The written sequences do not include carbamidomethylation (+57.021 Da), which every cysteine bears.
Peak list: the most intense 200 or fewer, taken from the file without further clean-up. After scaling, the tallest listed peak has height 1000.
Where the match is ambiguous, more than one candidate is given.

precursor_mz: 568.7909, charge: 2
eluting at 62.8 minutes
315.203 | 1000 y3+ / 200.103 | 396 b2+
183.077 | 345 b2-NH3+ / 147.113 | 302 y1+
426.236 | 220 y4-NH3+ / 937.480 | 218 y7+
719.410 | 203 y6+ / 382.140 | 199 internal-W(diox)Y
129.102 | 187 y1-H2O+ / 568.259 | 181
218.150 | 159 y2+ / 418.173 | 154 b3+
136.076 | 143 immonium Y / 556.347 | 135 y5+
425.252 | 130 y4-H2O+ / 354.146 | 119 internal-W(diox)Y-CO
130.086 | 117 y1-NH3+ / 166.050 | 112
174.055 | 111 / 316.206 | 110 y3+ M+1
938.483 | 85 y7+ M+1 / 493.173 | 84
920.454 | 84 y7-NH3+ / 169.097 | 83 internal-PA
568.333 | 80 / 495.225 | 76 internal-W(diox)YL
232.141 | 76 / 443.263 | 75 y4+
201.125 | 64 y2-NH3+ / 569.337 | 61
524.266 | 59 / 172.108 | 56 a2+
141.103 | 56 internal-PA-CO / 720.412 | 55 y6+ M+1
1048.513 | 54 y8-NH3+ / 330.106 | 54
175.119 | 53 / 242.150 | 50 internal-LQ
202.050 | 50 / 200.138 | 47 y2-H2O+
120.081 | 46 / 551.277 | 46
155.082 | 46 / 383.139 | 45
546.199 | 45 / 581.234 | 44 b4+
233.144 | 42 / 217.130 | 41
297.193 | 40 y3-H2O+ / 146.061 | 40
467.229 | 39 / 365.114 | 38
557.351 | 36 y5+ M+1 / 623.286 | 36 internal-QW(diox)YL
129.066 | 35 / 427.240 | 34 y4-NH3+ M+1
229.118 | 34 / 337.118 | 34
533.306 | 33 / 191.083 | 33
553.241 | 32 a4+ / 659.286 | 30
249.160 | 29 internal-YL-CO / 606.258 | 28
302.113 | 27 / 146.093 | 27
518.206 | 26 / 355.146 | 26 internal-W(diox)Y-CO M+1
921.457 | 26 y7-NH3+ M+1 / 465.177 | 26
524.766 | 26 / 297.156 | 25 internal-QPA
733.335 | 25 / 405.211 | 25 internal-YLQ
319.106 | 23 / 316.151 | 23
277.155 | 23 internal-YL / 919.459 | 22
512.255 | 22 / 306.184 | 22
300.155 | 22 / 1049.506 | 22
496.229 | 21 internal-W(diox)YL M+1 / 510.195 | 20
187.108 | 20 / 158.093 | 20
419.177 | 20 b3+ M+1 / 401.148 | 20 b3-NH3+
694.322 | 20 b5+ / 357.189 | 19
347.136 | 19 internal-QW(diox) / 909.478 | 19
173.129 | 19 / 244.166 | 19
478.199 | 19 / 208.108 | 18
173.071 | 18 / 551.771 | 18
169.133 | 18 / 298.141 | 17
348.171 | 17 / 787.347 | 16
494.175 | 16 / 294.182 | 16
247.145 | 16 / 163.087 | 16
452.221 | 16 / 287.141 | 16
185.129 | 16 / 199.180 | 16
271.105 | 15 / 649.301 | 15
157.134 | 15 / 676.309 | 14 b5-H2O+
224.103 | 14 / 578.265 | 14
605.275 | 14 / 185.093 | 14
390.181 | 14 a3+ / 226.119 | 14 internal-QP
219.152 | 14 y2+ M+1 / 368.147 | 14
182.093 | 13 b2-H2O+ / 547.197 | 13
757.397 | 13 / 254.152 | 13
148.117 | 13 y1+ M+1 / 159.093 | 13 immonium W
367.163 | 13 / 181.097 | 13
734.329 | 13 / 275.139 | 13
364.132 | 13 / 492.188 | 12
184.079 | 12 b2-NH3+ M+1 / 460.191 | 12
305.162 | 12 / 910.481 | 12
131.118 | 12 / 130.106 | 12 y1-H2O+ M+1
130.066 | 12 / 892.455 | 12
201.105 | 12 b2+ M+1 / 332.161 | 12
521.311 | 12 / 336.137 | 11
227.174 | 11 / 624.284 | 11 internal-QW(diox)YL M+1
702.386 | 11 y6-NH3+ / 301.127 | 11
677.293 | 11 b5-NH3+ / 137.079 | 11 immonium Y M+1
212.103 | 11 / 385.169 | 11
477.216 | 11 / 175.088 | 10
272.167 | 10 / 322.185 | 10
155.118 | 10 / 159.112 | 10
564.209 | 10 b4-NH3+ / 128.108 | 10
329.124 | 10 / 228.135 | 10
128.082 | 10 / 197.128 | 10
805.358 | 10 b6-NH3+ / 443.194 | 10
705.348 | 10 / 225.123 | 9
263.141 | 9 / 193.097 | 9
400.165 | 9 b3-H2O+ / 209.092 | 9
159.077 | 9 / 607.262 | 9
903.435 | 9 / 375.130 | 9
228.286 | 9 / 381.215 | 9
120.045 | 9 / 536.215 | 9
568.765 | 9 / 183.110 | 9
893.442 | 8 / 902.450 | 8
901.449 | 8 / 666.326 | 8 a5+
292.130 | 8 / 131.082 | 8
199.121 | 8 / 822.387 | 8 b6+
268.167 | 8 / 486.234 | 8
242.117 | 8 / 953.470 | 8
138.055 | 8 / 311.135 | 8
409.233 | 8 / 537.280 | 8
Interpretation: AQW(diox)YLQPAK
Confidence: highly likely
Modified residues: dioxidation on W3
Calculated mass: 1135.5662 Da
Error: +0.9 ppm
Intensity explained: 65%
Measured neutral mass: 1135.567 Da
Residues whose order the peaks leave open: A1-Q2

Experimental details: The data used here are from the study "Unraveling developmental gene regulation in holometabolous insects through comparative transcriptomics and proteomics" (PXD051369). Species sampled: Bombyx mori. The peptides come from proteins digested with trypsin. Acquisition: HCD on Orbitrap Exploris 480.